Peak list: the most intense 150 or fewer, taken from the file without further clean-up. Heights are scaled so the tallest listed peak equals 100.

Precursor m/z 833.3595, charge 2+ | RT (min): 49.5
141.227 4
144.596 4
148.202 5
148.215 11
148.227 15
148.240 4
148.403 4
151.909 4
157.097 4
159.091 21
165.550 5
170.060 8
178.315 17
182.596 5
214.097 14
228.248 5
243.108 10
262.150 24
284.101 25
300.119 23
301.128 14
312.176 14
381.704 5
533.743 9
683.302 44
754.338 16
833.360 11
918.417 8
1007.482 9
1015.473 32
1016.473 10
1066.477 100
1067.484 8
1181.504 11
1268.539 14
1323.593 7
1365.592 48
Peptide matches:
#1 WNPSDPSQFETDSR (90%)
Elemental formula: C71H100N20O27
Calculated monoisotopic mass: 1664.7067 Da
Precursor error: -1.3 ppm
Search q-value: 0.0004
Observed mass: 1664.704 Da
Fragment matches:
ion	m/z
y2 +SR	262.150
y6	754.338
y9 +PSQ	1066.477
y9++	533.743
y10 +D	1181.504
y11 +S	1268.539
y12 +P	1365.592
y12++	683.302
b2 +WN	301.128
b2-NH3	284.101
precursor++	833.360
internal PSD	300.119
imm W	159.091
y9 iso1	1067.484

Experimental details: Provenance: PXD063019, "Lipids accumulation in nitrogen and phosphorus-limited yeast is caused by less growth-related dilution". Organisms in this study: Yarrowia lipolytica and Rhodotorula toruloides. Digestion of the proteins employed trypsin. Fragmentation: HCD.